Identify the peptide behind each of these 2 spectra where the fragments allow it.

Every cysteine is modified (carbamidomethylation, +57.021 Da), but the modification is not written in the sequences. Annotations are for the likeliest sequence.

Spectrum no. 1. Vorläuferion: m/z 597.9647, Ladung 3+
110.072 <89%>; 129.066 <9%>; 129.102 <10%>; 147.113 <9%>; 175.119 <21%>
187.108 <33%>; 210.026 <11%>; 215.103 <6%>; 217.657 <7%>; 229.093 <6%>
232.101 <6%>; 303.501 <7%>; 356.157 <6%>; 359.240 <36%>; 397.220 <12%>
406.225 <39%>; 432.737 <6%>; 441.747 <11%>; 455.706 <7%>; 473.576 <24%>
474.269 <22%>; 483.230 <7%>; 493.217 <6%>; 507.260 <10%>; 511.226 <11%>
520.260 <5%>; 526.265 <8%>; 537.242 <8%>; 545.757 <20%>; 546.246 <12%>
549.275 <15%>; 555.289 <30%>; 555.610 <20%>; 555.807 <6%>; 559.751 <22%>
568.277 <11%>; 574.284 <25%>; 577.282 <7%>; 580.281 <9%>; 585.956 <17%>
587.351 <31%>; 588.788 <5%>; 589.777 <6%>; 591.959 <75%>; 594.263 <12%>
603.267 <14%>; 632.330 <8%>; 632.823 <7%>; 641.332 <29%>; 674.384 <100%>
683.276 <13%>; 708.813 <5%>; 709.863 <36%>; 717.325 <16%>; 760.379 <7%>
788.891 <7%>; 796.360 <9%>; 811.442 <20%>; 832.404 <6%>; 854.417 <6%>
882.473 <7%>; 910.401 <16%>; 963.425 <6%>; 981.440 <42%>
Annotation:
175.119	y1+ +R
359.240	y3+ +LA
474.269	y4+ +D
587.351	y5+ +I
674.384	y6+ +S
811.442	y7+ +H
406.225	y7++
882.473	y8+ +A
441.747	y8++
641.332	y12++
709.863	y13++ +H
760.379	y14++ +T
788.891	y15++ +G
526.265	y15+++
832.404	y16++ +S
574.284	y17+++ +G
129.066	b2+ +AG
511.226	b6+
683.276	b8+ +GD
796.360	b9+ +L
910.401	b10+ +N
455.706	b10++
981.440	b11+ +A
559.751	b12++ +H
603.267	b13++ +S
717.325	b15++ +ID
397.220	y7-H2O++
432.737	y8-H2O++
632.330	y12-H2O++
632.823	y12-NH3++
356.157	b5-H2O+
493.217	b6-H2O+
963.425	b11-H2O+
594.263	b13-H2O++
708.813	b15-NH3++
483.230	a6+
591.959	parent-H2O+++
110.072	immonium H
Call: AGSGTHGDLNAHSIDLAR [0.99]
Calculated mass: 1790.8660 Da | Backbone bonds with an ion: 15 of 17 | Neutral mass: 1790.872 Da | Cleavage: one end was not made by the enzyme | Order not shown by the fragments: G7-D8, L16-A17

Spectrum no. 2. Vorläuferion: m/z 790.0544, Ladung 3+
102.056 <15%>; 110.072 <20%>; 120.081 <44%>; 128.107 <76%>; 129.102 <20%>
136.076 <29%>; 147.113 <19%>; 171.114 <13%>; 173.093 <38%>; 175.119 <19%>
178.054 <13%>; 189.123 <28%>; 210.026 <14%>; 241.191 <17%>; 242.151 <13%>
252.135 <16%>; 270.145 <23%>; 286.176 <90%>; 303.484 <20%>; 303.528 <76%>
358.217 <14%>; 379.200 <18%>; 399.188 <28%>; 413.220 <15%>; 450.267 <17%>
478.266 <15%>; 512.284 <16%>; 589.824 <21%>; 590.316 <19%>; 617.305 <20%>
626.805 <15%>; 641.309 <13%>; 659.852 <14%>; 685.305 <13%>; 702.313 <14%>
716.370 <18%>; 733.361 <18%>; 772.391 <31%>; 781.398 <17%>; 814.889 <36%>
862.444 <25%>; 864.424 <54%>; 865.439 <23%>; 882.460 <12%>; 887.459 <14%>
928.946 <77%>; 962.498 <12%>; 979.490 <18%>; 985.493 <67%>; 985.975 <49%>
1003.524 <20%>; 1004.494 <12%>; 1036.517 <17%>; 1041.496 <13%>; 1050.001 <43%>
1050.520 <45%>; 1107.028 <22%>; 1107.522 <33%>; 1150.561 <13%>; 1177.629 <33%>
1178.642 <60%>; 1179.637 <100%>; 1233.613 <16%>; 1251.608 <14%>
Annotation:
175.119	y1+ +R
733.361	y12++
814.889	y13++ +Y
864.424	y14++ +V
928.946	y15++ +E
985.493	y16++ +L
1050.001	y17++ +E
1107.028	y18++ +N
270.145	b2+ +(+42.01)-LN
399.188	b3+ +E
641.309	b5+ +LE
1050.520	b8+ +VYF
772.391	y7-NH3+
1041.496	y17-NH3++
252.135	b2-H2O+
128.107	a1+
242.151	a2+
102.056	immonium E
120.081	immonium F
136.076	immonium Y
1107.522	y18++ isotope
Call: (+42.01)-LNELEVYFREDEPELAGFR [0.65]; or none of these [0.35]
Neutral mass: 2367.141 Da

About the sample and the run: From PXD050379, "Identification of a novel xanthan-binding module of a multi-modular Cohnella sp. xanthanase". Material from Cohnella sp. was analysed. Proteins were digested with trypsin. These are HCD spectra acquired on Q Exactive HF.